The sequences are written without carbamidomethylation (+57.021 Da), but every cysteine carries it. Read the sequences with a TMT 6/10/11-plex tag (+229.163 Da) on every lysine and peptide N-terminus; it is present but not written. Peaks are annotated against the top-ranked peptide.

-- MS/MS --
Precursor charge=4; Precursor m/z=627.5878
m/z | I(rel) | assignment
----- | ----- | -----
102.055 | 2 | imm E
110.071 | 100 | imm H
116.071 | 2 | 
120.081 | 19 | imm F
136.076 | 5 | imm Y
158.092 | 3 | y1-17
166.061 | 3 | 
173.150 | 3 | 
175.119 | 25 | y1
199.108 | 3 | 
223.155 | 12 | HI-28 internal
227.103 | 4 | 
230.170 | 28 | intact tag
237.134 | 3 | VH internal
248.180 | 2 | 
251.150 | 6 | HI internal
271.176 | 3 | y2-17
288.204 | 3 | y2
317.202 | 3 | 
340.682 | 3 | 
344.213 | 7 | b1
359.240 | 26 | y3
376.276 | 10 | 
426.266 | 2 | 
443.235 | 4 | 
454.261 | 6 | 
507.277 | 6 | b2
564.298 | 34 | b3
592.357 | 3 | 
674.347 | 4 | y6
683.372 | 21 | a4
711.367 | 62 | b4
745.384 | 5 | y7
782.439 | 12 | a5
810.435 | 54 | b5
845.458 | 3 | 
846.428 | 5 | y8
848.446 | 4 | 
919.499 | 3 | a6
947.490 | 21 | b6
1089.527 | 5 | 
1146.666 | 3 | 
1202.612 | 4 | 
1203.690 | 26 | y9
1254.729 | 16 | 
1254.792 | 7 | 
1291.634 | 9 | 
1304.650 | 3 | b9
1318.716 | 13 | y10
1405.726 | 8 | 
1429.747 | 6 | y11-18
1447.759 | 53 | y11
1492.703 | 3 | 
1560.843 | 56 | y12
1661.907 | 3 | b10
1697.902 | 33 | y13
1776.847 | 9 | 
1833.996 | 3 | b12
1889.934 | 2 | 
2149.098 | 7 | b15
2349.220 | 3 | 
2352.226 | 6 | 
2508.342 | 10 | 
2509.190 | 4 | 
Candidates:
#1 NYGFVHIEDKTAAEDAIR: 0.99
Formula: C106[13C]8H177N27[15N]2O34
Monoisotopic mass: 2506.3222 Da
Error: -0.0 ppm
Bond coverage: 15 of 17
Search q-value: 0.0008
Neutral mass: 2506.322 Da

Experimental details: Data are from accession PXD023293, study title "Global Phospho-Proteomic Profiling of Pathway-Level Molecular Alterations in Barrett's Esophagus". This sample is of Homo sapiens origin. Recorded for this sample: material: esophageal biopsy; multiplexed: Barrett's esophagus, paired adjacent normal and non-Barrett's control biopsies. Proteins were proteolysed with trypsin. Run on Q Exactive HF-X. Note that fragments of known charge are reported as if singly charged.